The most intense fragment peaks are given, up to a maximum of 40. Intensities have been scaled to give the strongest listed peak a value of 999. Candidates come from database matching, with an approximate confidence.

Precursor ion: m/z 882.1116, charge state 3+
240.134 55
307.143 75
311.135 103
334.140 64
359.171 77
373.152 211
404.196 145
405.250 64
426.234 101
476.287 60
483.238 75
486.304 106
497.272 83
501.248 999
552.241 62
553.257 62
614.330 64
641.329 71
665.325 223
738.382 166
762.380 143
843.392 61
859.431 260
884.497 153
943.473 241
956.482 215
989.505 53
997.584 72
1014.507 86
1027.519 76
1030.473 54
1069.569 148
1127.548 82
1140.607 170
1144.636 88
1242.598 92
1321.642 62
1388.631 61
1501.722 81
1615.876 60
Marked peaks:
- 307.143: y2 +C[+57.0215]K
- 404.196: y3 +P
- 501.248: y4 +P
- 614.330: y5 +L
- 943.473: y8 +PTM
- 1014.507: y9 +A
- 552.241: b5
- 665.325: b6 +L
- 762.380: b7 +P
- 859.431: b8 +P
- 956.482: b9 +P
- 1069.569: b10 +I
- 1140.607: b11 +A
- 483.238: y4-H2O
- 334.140: int AFD
- 405.250: int LPPP
- 476.287: int PPPIA
- 641.329: int PPIAFD
What it could be:
- LDGHELPPPIAFDVEAPTMLPPC[+57.0215]K 99%
Modifications: carbamidomethylation on C23
Formula: C120H186N28O35S2
Monoisotopic mass: 2643.3077 Da
Precursor error: +2.0 ppm
Matched intensity: 62%
Backbone bonds with an ion: 13 of 23
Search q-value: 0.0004
Neutral mass: 2643.313 Da
Stretches of unproven order: L1-E5, F12-E15, P17-M19, C23-K24

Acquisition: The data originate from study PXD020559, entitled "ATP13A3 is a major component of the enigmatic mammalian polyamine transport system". The sample was sourced from Cricetulus griseus. Cleaved with trypsin. Which instrument? Q Exactive HF. Where isotope peaks gave a fragment's charge, it was converted to its singly charged m/z.